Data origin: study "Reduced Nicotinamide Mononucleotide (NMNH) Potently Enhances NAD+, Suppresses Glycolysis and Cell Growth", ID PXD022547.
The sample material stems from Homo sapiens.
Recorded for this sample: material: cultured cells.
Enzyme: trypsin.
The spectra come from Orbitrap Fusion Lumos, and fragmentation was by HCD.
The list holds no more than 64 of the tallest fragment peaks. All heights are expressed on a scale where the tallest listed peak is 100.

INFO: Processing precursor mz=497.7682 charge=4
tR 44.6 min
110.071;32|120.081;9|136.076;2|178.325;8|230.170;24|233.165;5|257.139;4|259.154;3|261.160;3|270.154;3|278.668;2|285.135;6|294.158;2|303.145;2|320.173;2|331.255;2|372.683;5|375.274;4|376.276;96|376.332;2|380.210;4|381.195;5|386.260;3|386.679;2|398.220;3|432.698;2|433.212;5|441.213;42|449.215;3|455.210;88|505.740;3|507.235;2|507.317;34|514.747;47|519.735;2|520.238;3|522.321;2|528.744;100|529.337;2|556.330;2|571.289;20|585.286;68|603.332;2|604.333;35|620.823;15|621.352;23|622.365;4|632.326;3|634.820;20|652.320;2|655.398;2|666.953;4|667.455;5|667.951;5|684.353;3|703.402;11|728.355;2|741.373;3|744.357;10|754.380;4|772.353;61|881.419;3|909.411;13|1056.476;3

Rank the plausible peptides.
YREWHHFLVVNMK[TMT6plex]
Estimated probability: 99%
Could also be: none

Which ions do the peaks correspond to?
b7^2 528.744; y1 376.276; b6^2 455.210; b8^2 585.286; b5 772.353; y3-NH3 604.333; y2 507.317; imm(H) 110.071; tag ion 230.170; b9^2 634.820; b6 909.411; y4-NH3 703.402; a5 744.357; imm(F) 120.081; int. HF 285.135; int. FL-CO 233.165; int. HF-CO 257.139; b10^2 684.353; int. FL 261.160; b7 1056.476; b3 449.215; a6 881.419; b11^2 741.373; int. HFL 398.220; b2-NH3 303.145; imm(Y) 136.076; b5^2 386.679; b2 320.173; b7-H2O^2 519.735

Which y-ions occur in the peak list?
y1 and y2.

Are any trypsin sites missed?
Total missed: 1 (after R2).

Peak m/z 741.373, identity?
The peak at m/z 741.373 belongs to b11^2, i.e. the first 11 residues (YREWHHFLVVN), charge 2+.

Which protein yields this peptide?
Phosphatidylethanolamine-binding protein 1 (PEBP1, P30086), residues 81 to 93.